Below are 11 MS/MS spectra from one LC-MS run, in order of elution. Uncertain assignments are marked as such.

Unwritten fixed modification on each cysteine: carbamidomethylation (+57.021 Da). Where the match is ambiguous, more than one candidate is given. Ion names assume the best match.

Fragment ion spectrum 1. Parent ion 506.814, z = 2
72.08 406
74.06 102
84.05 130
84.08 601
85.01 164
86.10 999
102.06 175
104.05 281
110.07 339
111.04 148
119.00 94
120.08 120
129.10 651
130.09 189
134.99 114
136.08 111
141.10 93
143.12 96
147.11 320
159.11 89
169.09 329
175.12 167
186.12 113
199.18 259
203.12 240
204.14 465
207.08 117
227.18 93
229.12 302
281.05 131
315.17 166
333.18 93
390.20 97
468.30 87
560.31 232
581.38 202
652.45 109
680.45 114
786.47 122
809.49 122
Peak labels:
ion	m/z
y_1	147.11
y_2	204.14
y_3	333.18
b_4	468.30
b_5	581.38
b_6	680.45
b_7	809.49
y_1-H2O	129.10
y_1-NH3	130.09
y_2-H2O	186.12
y_3-H2O	315.17
a_6	652.45
imm V	72.08
imm T	74.06
imm E-H2O	84.05
imm K-NH3	84.08
imm L/I	86.10
imm E	102.06
Putative peptide: RTPILVEGK 0.99
Modified residues: none; Elemental formula: C45H81N13O13; Monoisotopic mass: 1011.6077 Da

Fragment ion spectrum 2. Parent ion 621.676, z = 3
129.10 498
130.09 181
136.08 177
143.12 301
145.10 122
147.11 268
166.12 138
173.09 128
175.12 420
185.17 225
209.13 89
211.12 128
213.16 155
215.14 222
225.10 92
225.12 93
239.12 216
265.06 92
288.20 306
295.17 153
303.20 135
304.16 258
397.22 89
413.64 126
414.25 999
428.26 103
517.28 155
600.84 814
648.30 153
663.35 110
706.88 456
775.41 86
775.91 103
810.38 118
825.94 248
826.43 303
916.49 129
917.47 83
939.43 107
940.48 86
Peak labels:
ion	m/z
y_1	175.12
y_2	288.20
y_3 2+	209.13
y_5 2+	295.17
y_8	916.49
y_10 2+	600.84
y_12 2+	706.88
y_13 2+	775.41
y_13 3+	517.28
y_14 2+	825.94
b_2	213.16
b_6	663.35
a_2	185.17
y_13 2+ iso1	775.91
y_14 2+ iso1	826.43
Putative peptide: IVTHPDKRPETTAELR 0.99
Modified residues: none; Elemental formula: C80H135N25O26; Monoisotopic mass: 1862.0010 Da

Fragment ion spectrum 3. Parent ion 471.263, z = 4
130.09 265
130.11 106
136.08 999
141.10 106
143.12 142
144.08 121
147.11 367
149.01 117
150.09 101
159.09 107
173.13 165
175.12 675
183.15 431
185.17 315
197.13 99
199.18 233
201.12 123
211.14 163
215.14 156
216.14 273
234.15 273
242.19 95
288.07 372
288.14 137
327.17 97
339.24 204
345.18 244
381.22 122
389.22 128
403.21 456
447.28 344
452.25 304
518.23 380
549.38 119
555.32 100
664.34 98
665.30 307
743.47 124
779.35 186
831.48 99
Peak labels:
ion	m/z
y_1	175.12
y_3	403.21
y_4	518.23
y_5	665.30
y_6	779.35
b_2	216.14
b_3	345.18
b_8 2+	447.28
b_3-H2O	327.17
int(PIK)	339.24
int(PIKPI)	549.38
Putative peptide: SKEPIKPIPINFDNNR 0.99
Modified residues: none; Elemental formula: C84H136N24O25; Monoisotopic mass: 1881.0108 Da

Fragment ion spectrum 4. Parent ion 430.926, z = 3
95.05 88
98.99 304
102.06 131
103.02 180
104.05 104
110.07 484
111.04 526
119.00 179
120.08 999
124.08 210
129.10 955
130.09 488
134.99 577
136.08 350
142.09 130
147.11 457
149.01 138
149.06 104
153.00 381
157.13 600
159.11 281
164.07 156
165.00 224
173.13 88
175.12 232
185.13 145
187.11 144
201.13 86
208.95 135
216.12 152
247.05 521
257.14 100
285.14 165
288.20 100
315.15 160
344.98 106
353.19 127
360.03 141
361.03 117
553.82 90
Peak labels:
ion	m/z
y_1	147.11
y_9 2+	553.82
b_2	185.13
y_1-H2O	129.10
y_1-NH3	130.09
a_2	157.13
imm H	110.07
imm F	120.08
Putative peptide: ALSVFHFLTKK 0.60

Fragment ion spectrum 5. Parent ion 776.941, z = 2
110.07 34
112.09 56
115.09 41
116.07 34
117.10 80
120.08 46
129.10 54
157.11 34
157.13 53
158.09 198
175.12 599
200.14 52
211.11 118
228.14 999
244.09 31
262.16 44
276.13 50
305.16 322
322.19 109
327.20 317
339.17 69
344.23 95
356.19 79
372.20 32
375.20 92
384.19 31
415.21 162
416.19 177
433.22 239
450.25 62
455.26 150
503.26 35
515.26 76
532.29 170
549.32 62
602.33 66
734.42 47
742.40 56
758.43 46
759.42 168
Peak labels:
ion	m/z
y_1-H2O	129.10
a_2	157.13
imm H	110.07
Putative peptide: AINEGILSVTHLTGK 0.60

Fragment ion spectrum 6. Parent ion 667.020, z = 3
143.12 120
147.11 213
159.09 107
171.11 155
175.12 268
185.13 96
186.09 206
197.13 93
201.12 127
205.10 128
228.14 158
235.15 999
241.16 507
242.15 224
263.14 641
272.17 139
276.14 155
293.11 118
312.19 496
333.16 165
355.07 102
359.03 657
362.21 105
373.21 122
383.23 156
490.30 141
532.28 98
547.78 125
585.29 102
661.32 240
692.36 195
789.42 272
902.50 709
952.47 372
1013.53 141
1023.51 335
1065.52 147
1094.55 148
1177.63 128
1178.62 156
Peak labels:
ion	m/z
y_1	147.11
y_4	490.30
y_6	692.36
y_8	902.50
y_10	1177.63
b_2	263.14
b_3	362.21
y_9-NH3	1013.53
a_2	235.15
int(VAG)	228.14
int(AGF)	276.14
int(FGQ)	333.16
Putative peptide: VYVAGFGQFQPISDNKTK 0.90
Modified residues: none; Elemental formula: C92H139N23O27; Monoisotopic mass: 1998.0211 Da

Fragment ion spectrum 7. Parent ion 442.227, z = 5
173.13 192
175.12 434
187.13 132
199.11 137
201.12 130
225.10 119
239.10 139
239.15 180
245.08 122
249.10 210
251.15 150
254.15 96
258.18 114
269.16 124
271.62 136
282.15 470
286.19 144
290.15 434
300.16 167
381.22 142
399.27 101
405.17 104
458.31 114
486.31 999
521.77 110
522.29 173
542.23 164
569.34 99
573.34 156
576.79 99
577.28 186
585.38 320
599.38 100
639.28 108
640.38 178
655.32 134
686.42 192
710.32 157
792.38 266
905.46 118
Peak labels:
ion	m/z
y_1	175.12
y_2	290.15
y_3	405.17
y_4	542.23
y_4 2+	271.62
y_5	655.32
y_6	792.38
y_7	905.46
y_8 2+	521.77
y_9-H2O 2+	576.79
y_9-NH3 2+	577.28
Putative peptide: TASHGIDELLQHLHLHDDR 0.90
Modified residues: none; Elemental formula: C94H147N31O31; Monoisotopic mass: 2206.0879 Da

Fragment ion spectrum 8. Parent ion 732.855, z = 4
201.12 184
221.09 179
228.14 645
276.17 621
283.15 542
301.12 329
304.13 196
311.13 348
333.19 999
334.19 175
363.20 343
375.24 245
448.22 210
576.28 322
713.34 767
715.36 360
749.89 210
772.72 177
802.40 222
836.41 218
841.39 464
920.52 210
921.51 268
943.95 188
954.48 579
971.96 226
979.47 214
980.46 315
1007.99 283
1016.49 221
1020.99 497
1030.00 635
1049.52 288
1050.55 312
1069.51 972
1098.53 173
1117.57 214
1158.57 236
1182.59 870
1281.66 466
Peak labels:
ion	m/z
y_2	311.13
b_2	276.17
b_3	375.24
b_7	836.41
b_17-H2O 2+	1007.99
b_20-H2O 2+	1158.57
Putative peptide: FKVNMTDDRLTRPVEETEATHFYE 0.60

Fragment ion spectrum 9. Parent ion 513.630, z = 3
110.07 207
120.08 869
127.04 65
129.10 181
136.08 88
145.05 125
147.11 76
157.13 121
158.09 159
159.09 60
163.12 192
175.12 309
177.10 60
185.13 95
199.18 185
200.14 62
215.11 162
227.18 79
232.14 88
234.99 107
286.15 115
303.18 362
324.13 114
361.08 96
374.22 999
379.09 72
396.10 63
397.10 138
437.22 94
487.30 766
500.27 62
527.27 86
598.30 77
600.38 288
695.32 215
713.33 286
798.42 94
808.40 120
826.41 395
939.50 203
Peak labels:
ion	m/z
y_1	175.12
y_2	232.14
y_3	303.18
y_4	374.22
y_5	487.30
y_6	600.38
b_4	527.27
b_5	598.30
b_6	713.33
b_7	826.41
b_8	939.50
y_1-NH3	158.09
y_2-NH3	215.11
y_3-NH3	286.15
b_6-H2O	695.32
b_7-H2O	808.40
a_7	798.42
int(LA-CO)	157.13
int(LA)	185.13
int(LL-CO)	199.18
int(LL)	227.18
int(HAD)	324.13
int(LHAD)	437.22
imm H	110.07
imm F	120.08
Putative peptide: EFLHADLLLLAAGR 0.99
Modified residues: none; Elemental formula: C71H115N19O19; Monoisotopic mass: 1537.8617 Da

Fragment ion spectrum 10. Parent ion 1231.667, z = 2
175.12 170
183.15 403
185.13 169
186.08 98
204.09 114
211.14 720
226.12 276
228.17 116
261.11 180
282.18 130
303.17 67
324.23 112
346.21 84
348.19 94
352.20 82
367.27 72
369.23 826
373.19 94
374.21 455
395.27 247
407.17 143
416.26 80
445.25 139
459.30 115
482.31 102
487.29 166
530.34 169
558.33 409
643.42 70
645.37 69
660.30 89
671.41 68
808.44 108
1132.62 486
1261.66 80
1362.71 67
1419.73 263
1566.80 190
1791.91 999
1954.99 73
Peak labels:
ion	m/z
y_1	175.12
y_3	369.23
y_4	482.31
y_5	645.37
y_6	808.44
y_9	1132.62
y_10	1261.66
y_11	1362.71
y_12	1419.73
y_13	1566.80
y_15	1791.91
y_16	1954.99
b_2	185.13
b_4	395.27
b_6	671.41
y_3-NH3	352.20
a_4	367.27
a_6	643.42
int(LP-CO)	183.15
int(LP)	211.14
int(PQ)	226.12
int(ALP)	282.18
int(LPL)	324.23
int(PQF)	373.19
int(PLY)	374.21
int(LPLY)	487.29
int(PQFGTE)	660.30
Putative peptide: IALPLYPQFGTEPNIYYIPPR 0.98
Modified residues: none; Elemental formula: C120H176N26O30; Monoisotopic mass: 2461.3046 Da

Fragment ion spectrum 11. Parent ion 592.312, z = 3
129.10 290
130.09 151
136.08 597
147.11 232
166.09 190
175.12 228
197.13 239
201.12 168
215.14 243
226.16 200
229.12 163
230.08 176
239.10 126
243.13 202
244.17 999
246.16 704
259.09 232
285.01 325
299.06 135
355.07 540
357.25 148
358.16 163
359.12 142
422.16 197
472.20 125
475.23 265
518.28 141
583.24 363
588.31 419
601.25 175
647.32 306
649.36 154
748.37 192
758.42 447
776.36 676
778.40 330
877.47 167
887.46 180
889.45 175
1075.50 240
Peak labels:
ion	m/z
y_1	147.11
y_2	244.17
y_3	357.25
y_5	649.36
y_6	778.40
y_7	877.47
b_2	243.13
b_3	358.16
b_4	472.20
b_5	601.25
y_1-H2O	129.10
y_1-NH3	130.09
y_2-H2O	226.16
b_5-H2O	583.24
a_2	215.14
int(EEY)	422.16
imm Y	136.08
Putative peptide: EIDNELAIVEEYLPK 0.99
Modified residues: none; Elemental formula: C80H127N17O28; Monoisotopic mass: 1773.9036 Da

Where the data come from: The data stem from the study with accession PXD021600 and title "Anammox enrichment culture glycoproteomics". The study's record names Candidatus Kuenenia stuttgartensis and Candidatus Brocadia sapporoensis. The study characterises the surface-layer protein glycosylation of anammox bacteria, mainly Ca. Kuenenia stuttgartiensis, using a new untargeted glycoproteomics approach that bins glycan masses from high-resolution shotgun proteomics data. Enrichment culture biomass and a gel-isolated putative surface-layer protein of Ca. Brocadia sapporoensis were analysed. The sample: material: enrichment culture biomass. Peptides were generated by digestion with trypsin. Setup: Q Exactive, HCD.